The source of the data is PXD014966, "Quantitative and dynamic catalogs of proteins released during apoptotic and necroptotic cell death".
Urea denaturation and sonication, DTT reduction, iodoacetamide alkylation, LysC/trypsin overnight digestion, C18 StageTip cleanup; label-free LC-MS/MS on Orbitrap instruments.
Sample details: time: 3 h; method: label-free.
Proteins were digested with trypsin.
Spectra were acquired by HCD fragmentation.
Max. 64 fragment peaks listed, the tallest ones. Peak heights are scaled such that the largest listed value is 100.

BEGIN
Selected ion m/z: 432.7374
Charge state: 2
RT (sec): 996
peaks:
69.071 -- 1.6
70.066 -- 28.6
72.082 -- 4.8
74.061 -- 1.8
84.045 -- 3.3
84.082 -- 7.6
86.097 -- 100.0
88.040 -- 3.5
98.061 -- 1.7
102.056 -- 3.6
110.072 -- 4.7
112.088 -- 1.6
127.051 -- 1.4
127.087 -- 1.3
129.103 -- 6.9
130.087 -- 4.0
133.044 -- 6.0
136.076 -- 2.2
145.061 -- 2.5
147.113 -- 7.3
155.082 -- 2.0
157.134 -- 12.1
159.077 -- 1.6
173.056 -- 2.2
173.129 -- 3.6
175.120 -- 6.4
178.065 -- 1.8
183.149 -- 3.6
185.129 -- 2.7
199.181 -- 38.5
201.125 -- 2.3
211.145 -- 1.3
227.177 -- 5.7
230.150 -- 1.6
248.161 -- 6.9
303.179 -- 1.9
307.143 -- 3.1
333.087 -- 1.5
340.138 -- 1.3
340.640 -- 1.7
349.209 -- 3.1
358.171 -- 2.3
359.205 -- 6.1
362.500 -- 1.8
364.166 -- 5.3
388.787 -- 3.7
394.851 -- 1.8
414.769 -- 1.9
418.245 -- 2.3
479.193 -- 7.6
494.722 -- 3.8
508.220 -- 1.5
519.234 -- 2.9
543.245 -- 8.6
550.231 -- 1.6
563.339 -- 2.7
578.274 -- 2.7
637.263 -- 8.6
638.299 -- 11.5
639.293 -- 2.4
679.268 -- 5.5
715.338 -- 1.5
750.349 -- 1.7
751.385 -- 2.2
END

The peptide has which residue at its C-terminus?
Lysine, written K.

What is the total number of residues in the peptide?
The peptide has 8 residues.

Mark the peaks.
| m/z | ion |
|---|---|
| 147.113 | y1 |
| 248.161 | y2 |
| 638.299 | y6 |
| 751.385 | y7 |
| 227.177 | b2 |
| 129.103 | y1-H2O |
| 130.087 | y1-NH3 |
| 230.150 | y2-H2O |
| 199.181 | a2 |
| 173.129 | LS-CO internal |
| 201.125 | LS internal |
| 74.061 | imm(T) |
| 84.045 | imm(E-H2O) |
| 84.082 | imm(K-NH3) |
| 86.097 | imm(L/I) |
| 102.056 | imm(E) |

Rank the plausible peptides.
LLSSSETK
How sure: 0.98
Competing matches: none in contention

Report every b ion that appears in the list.
b2.